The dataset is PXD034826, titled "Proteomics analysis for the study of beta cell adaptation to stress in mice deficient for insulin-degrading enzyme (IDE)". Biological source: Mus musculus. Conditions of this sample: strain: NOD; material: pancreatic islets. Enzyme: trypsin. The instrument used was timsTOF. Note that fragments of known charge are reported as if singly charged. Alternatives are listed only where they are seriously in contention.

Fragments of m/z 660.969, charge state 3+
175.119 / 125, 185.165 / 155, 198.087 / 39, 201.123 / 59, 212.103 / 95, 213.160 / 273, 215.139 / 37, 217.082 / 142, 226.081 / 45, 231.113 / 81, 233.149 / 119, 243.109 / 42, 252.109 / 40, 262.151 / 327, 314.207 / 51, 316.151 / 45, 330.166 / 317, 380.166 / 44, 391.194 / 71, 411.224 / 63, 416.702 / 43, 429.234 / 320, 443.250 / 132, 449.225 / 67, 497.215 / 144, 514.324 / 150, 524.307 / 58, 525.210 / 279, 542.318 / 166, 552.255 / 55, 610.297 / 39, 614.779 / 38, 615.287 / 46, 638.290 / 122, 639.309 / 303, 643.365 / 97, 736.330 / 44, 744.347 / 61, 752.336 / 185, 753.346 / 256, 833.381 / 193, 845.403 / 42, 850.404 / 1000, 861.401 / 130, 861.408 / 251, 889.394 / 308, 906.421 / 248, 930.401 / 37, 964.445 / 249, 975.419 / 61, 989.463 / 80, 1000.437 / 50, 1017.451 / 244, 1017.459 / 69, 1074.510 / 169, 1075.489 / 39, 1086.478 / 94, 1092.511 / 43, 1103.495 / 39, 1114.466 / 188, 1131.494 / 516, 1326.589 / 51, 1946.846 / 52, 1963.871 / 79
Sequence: (pyro)-QFEHLNHQNPNTFESR 0.99
Molecular formula: C86H121N27O28
Explained intensity: 62%
Backbone bonds with an ion: 11 of 15
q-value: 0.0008
Residues the ladder does not order: Q1-H4, T12-F13
Interpreted peaks: 175.119 [y1], 262.151 [y2], 391.194 [y3], 639.309 [y5], 753.346 [y6], 850.404 [y7], 964.445 [y8], 1092.511 [y9], 615.287 [y10++], 525.210 [b4], 638.290 [b5], 752.336 [b6], 889.394 [b7], 1017.451 [b8], 1131.494 [b9], 614.779 [b10++], 736.330 [y6-NH3], 833.381 [y7-NH3], 416.702 [y7-H2O++], 1075.489 [y9-NH3], 1326.589 [y11-NH3], 1114.466 [b9-NH3], 231.113 [a2], 497.215 [a4], 610.297 [a5], 861.401 [a7], 989.463 [a8], 1103.495 [a9], 212.103 [internal NP], 217.082 [internal ES], 243.109 [internal QN], 252.109 [internal NH], 380.166 [internal NHQ]